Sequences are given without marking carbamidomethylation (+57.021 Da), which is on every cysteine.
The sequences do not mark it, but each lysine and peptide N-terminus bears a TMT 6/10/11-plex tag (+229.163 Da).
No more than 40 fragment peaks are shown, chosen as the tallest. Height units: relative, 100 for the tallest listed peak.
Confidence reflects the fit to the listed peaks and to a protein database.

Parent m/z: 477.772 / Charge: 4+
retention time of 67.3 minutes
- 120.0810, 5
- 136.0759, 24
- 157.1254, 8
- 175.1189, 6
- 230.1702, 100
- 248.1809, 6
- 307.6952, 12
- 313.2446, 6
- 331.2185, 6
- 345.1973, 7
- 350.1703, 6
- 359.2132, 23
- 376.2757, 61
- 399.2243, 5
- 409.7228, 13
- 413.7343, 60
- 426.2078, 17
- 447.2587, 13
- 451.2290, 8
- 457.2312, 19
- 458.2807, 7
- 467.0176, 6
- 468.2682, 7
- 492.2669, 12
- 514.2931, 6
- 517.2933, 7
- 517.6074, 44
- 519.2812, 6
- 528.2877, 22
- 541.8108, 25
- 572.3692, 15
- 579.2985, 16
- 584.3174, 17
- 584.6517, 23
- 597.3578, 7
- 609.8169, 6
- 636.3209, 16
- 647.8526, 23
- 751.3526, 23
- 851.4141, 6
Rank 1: EVRPDTQYTGRK
Estimated confidence: very strong
Lower-ranked matches: nothing close
Modified residues: only the fixed ones; Formula: C77[13C]8H140N22[15N]2O25; Calculated monoisotopic mass: 1907.0631 Da; Share of listed intensity explained: 58%; Bond coverage: 7 of 11; Taxon: Homo sapiens; Measured neutral mass: 1907.059 Da; Order not fixed by the main ion series: P4-D5, T6-Q7, T9-R11
Explained peaks: 230.1702 intact tag, 376.2757 y1, 413.7343 b5²⁺, 541.8108 y7²⁺, 136.0759 imm Y, 647.8526 y9²⁺, 359.2132 b1, 528.2877 b7²⁺, 572.3692 y3-NH3, 307.6952 b3²⁺, 517.2933 y11³⁺, 597.3578 b3-NH3, 458.2807 b2, 519.2812 b7-H2O²⁺, 609.8169 b8²⁺, 331.2185 a1

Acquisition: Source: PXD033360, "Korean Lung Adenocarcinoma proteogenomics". Organism(s): Homo sapiens. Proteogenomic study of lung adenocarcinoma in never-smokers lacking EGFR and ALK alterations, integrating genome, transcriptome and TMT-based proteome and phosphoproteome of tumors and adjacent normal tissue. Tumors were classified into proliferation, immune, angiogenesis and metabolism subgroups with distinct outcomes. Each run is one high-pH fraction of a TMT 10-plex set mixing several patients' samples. Experimental condition: material: lung tissue; clinical group: never-smoker lung adenocarcinoma without EGFR or ALK alteration; extract: tryptic peptides, high-pH reversed-phase fraction, global proteome; fraction: 12. Proteins were cut into peptides with trypsin. How were the spectra acquired? On Q Exactive, using HCD.